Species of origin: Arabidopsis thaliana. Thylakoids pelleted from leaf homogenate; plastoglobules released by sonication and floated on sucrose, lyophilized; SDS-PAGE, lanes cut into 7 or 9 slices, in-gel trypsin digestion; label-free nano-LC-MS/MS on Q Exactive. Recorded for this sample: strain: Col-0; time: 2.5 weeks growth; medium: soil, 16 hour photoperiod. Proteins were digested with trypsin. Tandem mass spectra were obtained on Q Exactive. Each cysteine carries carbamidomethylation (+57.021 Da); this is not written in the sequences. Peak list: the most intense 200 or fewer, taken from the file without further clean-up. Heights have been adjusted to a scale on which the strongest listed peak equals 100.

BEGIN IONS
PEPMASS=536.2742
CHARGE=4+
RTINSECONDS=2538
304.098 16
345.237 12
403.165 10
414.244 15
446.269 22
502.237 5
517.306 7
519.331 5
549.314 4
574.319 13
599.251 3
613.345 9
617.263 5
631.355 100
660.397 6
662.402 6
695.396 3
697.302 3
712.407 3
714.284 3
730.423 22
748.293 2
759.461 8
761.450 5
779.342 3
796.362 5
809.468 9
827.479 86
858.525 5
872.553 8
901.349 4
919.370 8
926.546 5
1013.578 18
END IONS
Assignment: GMDVVDMGNPLSVPVGGATLGR [secure, 99%]
Mods: none
Mass error: +3.2 ppm
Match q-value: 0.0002
Source protein: ATP synthase subunit beta, chloroplastic (atpB, P19366)
Explained peaks:
446.269: y4
517.306: y5
631.355: y7
730.423: y8
827.479: y9
414.244: y9²⁺
926.546: y10
1013.578: y11
304.098: b3
403.165: b4
502.237: b5
617.263: b6
919.370: b9
613.345: y7-H2O
712.407: y8-H2O
809.468: y9-H2O
599.251: b6-H2O
901.349: b9-H2O